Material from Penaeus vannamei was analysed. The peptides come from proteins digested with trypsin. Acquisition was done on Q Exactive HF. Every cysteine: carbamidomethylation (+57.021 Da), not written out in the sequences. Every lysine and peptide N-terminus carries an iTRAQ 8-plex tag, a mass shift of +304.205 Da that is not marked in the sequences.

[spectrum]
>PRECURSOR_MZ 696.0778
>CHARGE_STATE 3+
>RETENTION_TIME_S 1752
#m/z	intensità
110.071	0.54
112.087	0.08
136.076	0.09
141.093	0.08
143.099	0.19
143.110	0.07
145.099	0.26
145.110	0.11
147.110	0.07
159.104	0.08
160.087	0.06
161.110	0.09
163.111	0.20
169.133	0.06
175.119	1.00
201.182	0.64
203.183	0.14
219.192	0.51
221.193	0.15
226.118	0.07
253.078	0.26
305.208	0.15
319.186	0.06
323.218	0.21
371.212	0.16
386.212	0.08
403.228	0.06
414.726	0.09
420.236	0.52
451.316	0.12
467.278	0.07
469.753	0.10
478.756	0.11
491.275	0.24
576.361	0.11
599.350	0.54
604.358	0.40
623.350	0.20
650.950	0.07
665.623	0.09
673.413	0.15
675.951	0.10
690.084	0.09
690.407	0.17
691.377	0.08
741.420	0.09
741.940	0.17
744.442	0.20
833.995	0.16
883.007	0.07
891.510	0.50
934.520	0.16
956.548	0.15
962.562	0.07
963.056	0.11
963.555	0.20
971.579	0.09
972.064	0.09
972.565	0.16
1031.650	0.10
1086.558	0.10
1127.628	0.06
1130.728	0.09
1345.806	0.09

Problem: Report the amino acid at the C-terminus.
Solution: It is arginine (R).

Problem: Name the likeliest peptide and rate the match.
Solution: {"DALHSQVKPVLDR": "99%"}

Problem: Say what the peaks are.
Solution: [(110.071, "immonium H"), (112.087, "immonium R-NH3"), (175.119, "y1"), (371.212, "b4^2"), (403.228, "y3"), (414.726, "b5^2"), (420.236, "b1"), (469.753, "b6-H2O^2"), (478.756, "b6^2"), (491.275, "b2"), (576.361, "a3"), (599.350, "y5"), (604.358, "b3"), (673.413, "y9^2"), (690.407, "p-NH3^3"), (741.420, "b4"), (741.940, "y10^2"), (744.442, "b8^2"), (833.995, "y12^2"), (956.548, "b12^2"), (1031.650, "y6"), (1130.728, "y7"), (1345.806, "y9")]